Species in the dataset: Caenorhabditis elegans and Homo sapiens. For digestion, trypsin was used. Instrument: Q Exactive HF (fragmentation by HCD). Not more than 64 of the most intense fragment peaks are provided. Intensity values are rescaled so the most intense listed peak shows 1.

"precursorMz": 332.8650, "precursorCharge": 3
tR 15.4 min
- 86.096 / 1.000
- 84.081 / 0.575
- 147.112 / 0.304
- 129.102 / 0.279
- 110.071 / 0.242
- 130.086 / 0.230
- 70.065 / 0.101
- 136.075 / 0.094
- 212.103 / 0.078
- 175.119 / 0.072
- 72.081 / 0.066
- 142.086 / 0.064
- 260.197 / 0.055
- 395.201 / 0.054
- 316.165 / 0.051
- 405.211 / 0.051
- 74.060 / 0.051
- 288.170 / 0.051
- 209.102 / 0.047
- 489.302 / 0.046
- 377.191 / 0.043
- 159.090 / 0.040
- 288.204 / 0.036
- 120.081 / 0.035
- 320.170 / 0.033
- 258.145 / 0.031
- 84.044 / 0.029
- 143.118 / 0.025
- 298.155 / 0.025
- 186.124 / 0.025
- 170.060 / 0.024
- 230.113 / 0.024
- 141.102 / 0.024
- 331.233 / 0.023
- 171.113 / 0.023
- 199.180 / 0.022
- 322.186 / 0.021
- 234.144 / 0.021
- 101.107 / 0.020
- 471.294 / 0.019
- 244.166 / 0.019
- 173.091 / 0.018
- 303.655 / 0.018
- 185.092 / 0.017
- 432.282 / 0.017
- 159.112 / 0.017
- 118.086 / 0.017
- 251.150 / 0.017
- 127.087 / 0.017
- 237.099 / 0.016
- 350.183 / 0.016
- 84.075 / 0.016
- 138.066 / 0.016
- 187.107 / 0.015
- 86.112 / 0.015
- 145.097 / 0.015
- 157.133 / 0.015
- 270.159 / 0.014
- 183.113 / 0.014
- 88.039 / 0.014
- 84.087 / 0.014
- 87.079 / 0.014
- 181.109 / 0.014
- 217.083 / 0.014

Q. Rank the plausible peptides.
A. {"VSAHIKDVK": 0.95}

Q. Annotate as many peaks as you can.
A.
86.096  imm L/I
84.081  imm K-NH3
147.112  y1
129.102  y1-H2O
110.071  imm H
130.086  y1-NH3
72.081  imm V
395.201  b4
74.060  y1(2+)
209.102  internal AH
489.302  y4
377.191  b4-H2O
258.145  b3
322.186  internal AHI
101.107  imm K
471.294  y4-H2O
159.112  a2
251.150  internal HI
187.107  b2
88.039  imm D
181.109  y3(2+)